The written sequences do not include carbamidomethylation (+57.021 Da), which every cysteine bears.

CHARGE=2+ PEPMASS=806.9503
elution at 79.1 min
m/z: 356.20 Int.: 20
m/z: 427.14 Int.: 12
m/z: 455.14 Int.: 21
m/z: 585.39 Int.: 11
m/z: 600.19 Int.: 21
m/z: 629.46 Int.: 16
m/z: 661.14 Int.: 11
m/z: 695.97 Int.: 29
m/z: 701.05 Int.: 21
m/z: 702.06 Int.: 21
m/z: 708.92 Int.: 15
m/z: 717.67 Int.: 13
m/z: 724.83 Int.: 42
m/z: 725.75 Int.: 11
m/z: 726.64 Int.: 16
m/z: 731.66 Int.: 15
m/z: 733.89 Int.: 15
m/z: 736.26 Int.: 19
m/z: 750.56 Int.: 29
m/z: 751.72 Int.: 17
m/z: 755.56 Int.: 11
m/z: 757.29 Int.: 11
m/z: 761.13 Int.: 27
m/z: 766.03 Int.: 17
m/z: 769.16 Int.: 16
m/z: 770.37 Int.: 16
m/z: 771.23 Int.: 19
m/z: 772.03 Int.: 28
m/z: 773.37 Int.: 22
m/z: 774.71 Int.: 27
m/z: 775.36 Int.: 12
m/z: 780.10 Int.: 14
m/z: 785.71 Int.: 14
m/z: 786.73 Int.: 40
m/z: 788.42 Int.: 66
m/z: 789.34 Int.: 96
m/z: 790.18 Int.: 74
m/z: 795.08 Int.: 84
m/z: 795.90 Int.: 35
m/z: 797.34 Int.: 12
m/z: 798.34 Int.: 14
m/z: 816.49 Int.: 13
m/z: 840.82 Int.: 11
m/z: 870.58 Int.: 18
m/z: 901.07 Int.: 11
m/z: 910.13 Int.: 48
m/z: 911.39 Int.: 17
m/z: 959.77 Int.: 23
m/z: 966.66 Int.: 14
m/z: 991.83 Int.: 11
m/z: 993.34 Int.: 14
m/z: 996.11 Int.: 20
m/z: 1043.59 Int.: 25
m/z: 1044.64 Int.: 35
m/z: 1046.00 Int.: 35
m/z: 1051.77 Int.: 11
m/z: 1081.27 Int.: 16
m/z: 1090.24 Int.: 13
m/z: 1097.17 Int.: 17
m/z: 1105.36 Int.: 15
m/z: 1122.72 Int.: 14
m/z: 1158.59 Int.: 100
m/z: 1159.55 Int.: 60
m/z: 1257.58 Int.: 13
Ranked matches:
1. LEIVPVFISVDPER | 0.30
Observed mass: 1611.886 Da
Peak annotations:
m/z: 356.20 Int.: 20 "b3"
m/z: 427.14 Int.: 12 "a4"
m/z: 455.14 Int.: 21 "b4"
m/z: 585.39 Int.: 11 "none"
m/z: 600.19 Int.: 21 "none"
m/z: 629.46 Int.: 16 "y11^2+"
m/z: 661.14 Int.: 11 "none"
m/z: 695.97 Int.: 29 "none"
m/z: 701.05 Int.: 21 "none"
m/z: 702.06 Int.: 21 "none"
m/z: 708.92 Int.: 15 "none"
m/z: 717.67 Int.: 13 "none"
m/z: 724.83 Int.: 42 "none"
m/z: 725.75 Int.: 11 "none"
m/z: 726.64 Int.: 16 "none"
m/z: 731.66 Int.: 15 "none"
m/z: 733.89 Int.: 15 "none"
m/z: 736.26 Int.: 19 "none"
m/z: 750.56 Int.: 29 "y13^2+"
m/z: 751.72 Int.: 17 "none"
m/z: 755.56 Int.: 11 "none"
m/z: 757.29 Int.: 11 "none"
m/z: 761.13 Int.: 27 "none"
m/z: 766.03 Int.: 17 "none"
m/z: 769.16 Int.: 16 "none"
m/z: 770.37 Int.: 16 "none"
m/z: 771.23 Int.: 19 "none"
m/z: 772.03 Int.: 28 "none"
m/z: 773.37 Int.: 22 "none"
m/z: 774.71 Int.: 27 "none"
m/z: 775.36 Int.: 12 "none"
m/z: 780.10 Int.: 14 "none"
m/z: 785.71 Int.: 14 "none"
m/z: 786.73 Int.: 40 "none"
m/z: 788.42 Int.: 66 "none"
m/z: 789.34 Int.: 96 "none"
m/z: 790.18 Int.: 74 "none"
m/z: 795.08 Int.: 84 "none"
m/z: 795.90 Int.: 35 "none"
m/z: 797.34 Int.: 12 "none"
m/z: 798.34 Int.: 14 "none"
m/z: 816.49 Int.: 13 "none"
m/z: 840.82 Int.: 11 "none"
m/z: 870.58 Int.: 18 "none"
m/z: 901.07 Int.: 11 "none"
m/z: 910.13 Int.: 48 "none"
m/z: 911.39 Int.: 17 "b8"
m/z: 959.77 Int.: 23 "none"
m/z: 966.66 Int.: 14 "none"
m/z: 991.83 Int.: 11 "none"
m/z: 993.34 Int.: 14 "none"
m/z: 996.11 Int.: 20 "none"
m/z: 1043.59 Int.: 25 "none"
m/z: 1044.64 Int.: 35 "none"
m/z: 1046.00 Int.: 35 "none"
m/z: 1051.77 Int.: 11 "none"
m/z: 1081.27 Int.: 16 "none"
m/z: 1090.24 Int.: 13 "none"
m/z: 1097.17 Int.: 17 "none"
m/z: 1105.36 Int.: 15 "none"
m/z: 1122.72 Int.: 14 "none"
m/z: 1158.59 Int.: 100 "y10"
m/z: 1159.55 Int.: 60 "y10 iso1"
m/z: 1257.58 Int.: 13 "y11"

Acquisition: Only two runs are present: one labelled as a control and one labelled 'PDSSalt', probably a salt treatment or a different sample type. The proteins underwent trypsin digestion. The fragments were produced by CID. Fragment tolerance: 0.5 m/z.